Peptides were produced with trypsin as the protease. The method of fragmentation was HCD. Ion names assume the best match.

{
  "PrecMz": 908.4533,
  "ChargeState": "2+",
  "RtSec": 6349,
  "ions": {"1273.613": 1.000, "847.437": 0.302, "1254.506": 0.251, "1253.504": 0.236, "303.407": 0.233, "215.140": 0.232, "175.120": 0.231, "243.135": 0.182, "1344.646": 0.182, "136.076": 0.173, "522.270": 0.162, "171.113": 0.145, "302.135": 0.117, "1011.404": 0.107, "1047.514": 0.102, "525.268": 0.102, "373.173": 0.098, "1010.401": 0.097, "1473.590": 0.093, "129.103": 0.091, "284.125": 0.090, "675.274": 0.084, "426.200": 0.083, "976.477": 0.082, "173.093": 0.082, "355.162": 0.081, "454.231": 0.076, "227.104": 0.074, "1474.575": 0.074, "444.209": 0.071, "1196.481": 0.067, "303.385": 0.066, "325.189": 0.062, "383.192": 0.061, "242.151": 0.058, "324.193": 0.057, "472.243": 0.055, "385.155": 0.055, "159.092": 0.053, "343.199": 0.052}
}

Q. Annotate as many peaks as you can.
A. 171.113 (b2+), 173.093 (internal AT), 175.120 (y1+), 227.104 (internal PE), 242.151 (b3+), 284.125 (internal ATE-H2O), 302.135 (internal ATE), 325.189 (b4-H2O+), 343.199 (b4+), 373.173 (internal ATEA), 454.231 (b5-H2O+), 472.243 (b5+), 522.270 (y4+), 525.268 (b6-H2O+), 847.437 (y7+), 976.477 (y8+), 1047.514 (y9+), 1273.613 (y11+), 1344.646 (y12+)

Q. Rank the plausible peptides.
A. AVATEAPEAEPLDAFER
Chance of being right: 90%

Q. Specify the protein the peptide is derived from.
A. Ubiquinone biosynthesis protein COQ4 homolog, mitochondrial (Coq4, Q9VVG6), residues 27 to 43; number of other genes with the same peptide: 1.

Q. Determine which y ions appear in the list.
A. y1, y4, y7, y8, y9, y11 and y12.

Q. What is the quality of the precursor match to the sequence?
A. With a calculated m/z of 908.4416, the error comes to +12.9 ppm.

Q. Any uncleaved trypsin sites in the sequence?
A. None were missed.